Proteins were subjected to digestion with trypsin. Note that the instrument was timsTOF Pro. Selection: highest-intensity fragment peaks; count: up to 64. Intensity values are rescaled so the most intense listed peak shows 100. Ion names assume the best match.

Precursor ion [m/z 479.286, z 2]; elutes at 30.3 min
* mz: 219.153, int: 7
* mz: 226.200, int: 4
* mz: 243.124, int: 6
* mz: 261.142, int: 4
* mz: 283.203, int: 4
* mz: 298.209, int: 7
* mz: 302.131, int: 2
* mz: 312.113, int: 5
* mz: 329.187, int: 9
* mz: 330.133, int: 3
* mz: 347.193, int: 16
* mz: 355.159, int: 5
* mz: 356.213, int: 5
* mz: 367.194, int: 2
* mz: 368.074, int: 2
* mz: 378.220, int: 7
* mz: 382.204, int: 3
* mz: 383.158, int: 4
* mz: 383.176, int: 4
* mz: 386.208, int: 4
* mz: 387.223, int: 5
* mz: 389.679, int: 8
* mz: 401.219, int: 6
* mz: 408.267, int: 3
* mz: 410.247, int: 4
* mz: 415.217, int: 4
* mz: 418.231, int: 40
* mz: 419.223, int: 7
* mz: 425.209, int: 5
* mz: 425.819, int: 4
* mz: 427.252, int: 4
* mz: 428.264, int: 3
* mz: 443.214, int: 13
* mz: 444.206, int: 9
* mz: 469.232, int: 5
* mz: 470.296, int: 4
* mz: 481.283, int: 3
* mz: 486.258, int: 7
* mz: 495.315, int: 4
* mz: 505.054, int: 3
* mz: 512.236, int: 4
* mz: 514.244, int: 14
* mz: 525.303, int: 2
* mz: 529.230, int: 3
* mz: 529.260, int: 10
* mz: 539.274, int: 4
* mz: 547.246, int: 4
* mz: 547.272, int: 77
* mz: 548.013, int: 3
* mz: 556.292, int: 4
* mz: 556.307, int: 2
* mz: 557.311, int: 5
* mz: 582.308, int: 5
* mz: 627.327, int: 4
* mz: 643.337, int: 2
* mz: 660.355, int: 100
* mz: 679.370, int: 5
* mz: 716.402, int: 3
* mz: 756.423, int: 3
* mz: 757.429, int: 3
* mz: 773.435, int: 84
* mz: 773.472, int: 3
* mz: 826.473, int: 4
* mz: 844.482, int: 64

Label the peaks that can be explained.
347.193 (y3+ +EAK) | 418.231 (y4+ +A) | 547.272 (y5+ +E) | 660.355 (y6+ +L) | 773.435 (y7+ +L) | 387.223 (y7++) | 844.482 (y8+ +A) | 298.209 (b3+ +LAL) | 329.187 (y3-H2O+) | 529.260 (y5-H2O+) | 643.337 (y6-NH3+) | 756.423 (y7-NH3+) | 378.220 (y7-H2O++) | 826.473 (y8-H2O+) | 427.252 (internal-ALLE) | 443.214 (internal-LEAE)

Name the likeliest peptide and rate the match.
LALLEAEAK (almost certain)

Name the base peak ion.
m/z 660.355, ion y6+, the last 6 residues (LEAEAK), charge 1+.

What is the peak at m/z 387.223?
The ion observed at m/z 387.223 is y7++. It represents the last 7 residues (LLEAEAK), charge 2+.

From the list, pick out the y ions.
y3, y4, y5, y6, y7 and y8.